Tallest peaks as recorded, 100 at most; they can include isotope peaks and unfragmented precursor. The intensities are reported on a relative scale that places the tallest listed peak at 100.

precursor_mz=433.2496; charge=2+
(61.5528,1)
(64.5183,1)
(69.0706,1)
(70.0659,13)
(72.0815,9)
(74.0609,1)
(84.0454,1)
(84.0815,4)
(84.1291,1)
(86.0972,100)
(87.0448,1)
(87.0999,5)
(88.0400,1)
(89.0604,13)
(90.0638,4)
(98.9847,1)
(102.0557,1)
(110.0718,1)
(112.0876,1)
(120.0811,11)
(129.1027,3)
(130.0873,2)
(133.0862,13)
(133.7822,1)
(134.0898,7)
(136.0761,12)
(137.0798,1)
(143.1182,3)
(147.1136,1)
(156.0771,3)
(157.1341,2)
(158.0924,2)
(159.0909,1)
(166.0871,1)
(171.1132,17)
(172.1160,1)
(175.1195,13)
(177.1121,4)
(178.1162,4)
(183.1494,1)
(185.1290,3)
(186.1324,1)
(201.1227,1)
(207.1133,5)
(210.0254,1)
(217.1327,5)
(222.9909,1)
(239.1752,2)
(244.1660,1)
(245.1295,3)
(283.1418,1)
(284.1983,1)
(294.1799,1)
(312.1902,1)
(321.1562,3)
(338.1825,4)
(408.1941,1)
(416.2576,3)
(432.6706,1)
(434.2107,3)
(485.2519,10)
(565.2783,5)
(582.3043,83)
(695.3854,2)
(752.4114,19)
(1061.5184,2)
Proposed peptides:
1. IGLPFYR | 99%
Mods: none
Error: -1.3 ppm
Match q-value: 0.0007
Fragment matches:
* 70.07 = imm. P
* 86.10 = imm. L/I
* 87.10 = imm. L/I M+1
* 112.09 = imm. R-NH3
* 120.08 = imm. F
* 136.08 = imm. Y
* 137.08 = imm. Y M+1
* 143.12 = a2
* 158.09 = y1-NH3
* 171.11 = b2
* 172.12 = b2 M+1
* 175.12 = y1
* 217.13 = int PF-CO
* 245.13 = int PF
* 283.14 = y4-NH3(2+)
* 284.20 = b3
* 321.16 = y2-NH3
* 338.18 = y2
* 408.19 = int PFY
* 485.25 = y3
* 565.28 = y4-NH3
* 582.30 = y4
* 695.39 = y5
* 752.41 = y6

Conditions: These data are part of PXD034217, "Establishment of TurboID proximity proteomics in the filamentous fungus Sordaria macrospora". The sample was sourced from Sordaria macrospora. Peptides were generated by digestion with trypsin. Source instrument: Q Exactive HF. The software merged each recognised isotope cluster into one peak at charge 1.